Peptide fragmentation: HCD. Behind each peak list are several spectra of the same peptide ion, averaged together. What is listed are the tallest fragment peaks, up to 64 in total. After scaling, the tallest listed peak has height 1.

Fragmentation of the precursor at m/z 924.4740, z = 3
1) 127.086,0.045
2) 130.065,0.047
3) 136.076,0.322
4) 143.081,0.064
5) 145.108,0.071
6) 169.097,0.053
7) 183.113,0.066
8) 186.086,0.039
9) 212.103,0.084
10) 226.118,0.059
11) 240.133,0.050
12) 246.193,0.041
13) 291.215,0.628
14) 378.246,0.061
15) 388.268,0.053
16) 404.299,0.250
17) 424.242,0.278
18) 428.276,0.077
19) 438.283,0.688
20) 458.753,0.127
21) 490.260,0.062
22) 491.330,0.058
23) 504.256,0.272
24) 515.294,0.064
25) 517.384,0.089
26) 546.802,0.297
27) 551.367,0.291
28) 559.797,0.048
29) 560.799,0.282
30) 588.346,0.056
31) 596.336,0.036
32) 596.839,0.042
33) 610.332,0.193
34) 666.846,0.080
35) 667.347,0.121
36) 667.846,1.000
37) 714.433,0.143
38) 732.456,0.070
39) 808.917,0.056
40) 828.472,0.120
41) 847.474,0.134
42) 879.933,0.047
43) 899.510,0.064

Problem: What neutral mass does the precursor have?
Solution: Result 2770.400 Da; calc: (m/z − 1.00728) × 3.

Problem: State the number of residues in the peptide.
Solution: 19 residues in total.

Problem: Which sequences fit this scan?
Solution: [+144.1021]-DSLK[+144.1021]DC[+57.0215]LVDFYNNANYIFK[+144.1021], near certain

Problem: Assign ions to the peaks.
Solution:
291.22 → y1
438.28 → y2
551.37 → y3
714.43 → y4
828.47 → y5
899.51 → y6
847.47 → b5
424.24 → b5 2+
504.26 → b6 2+
560.80 → b7 2+
610.33 → b8 2+
667.85 → b9 2+
879.93 → b12 2+
186.09 → internal-NA
588.35 → internal-SLK[+144.1021]D
136.08 → Y immonium
145.11 → tag ion

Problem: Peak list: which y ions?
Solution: y1, y2, y3, y4, y5 and y6.

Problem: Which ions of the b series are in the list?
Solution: b5, b6, b7, b8, b9 and b12.

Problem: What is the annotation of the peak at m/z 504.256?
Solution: For m/z 504.256, the assignment is b6 2+: the first 6 residues (DSLKDC), charge 2+.